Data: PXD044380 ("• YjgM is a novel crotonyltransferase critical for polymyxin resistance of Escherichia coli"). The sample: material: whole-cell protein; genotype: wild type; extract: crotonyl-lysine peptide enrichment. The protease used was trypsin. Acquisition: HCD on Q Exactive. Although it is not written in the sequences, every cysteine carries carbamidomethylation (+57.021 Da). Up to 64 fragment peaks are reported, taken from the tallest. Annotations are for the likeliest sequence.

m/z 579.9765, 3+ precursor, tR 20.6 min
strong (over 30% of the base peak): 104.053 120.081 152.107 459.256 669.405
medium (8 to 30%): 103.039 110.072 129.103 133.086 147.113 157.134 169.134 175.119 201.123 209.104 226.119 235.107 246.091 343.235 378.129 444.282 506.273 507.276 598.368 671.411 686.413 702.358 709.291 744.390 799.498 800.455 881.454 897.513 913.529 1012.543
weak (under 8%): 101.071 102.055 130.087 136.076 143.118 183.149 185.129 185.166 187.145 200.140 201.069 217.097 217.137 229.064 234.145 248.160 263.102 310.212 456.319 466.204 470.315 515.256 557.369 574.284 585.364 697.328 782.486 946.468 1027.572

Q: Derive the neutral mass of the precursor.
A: A neutral mass of 1736.908 Da follows from (m/z − 1.00728) × 3.

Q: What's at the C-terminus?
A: Lysine, K.

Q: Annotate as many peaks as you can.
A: 101.07 is imm. Q; 102.06 is imm. E; 110.07 is imm. H; 129.10 is y(1)-H2O; 130.09 is y(1)-NH3; 136.08 is imm. Y; 147.11 is y(1); 157.13 is a(2); 185.13 is b(2); 234.15 is y(2); 459.26 is y(4); 574.28 is y(5); 744.39 is y(7); 881.45 is b(7)

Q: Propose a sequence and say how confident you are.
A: AIAHYEK[Crotonyl]LGIDPQSK - 99%

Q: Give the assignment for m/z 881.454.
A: m/z 881.454 corresponds to b(7), i.e. the first 7 residues (AIAHYEK), charge 1+.

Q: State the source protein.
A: Nicotinate phosphoribosyltransferase (pncB, P18133), residues 294 to 308.

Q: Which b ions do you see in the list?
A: b2 and b7.

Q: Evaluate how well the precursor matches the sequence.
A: The computed m/z is 579.9772; the error is therefore -1.2 ppm.